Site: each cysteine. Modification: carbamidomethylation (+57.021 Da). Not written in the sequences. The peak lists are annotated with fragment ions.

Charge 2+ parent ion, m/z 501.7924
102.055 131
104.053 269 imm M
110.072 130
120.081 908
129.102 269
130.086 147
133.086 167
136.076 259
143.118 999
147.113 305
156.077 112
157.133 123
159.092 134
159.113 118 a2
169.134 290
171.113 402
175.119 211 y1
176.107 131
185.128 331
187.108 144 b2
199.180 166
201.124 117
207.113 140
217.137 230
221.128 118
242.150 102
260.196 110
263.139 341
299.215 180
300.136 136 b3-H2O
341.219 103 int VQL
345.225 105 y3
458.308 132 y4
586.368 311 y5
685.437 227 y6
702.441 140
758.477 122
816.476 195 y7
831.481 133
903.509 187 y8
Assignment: VSMVQLLGR
Confidence in the match: very high, 99%
PTMs: none; Cleavages seen: 7 of 8; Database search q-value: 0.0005

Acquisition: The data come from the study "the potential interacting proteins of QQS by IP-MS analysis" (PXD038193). This one is from Arabidopsis thaliana. The study looks for proteins that interact with QQS in Arabidopsis anthers at flower stages 12-15. Anthers from plants overexpressing tagged QQS (35S:QQS-Flag or 35S:QQS-GFP) and from wild type were immunoprecipitated with anti-FLAG or anti-GFP and analysed by MS. Wild type serves as the background control for each tag. Recorded for this sample: material: anthers; time: flower stage 12-15; genotype: QQS overexpression (35S:QQS-Flag); extract: anti-FLAG immunoprecipitation. Digestion protease: trypsin. Measured on LTQ (HCD).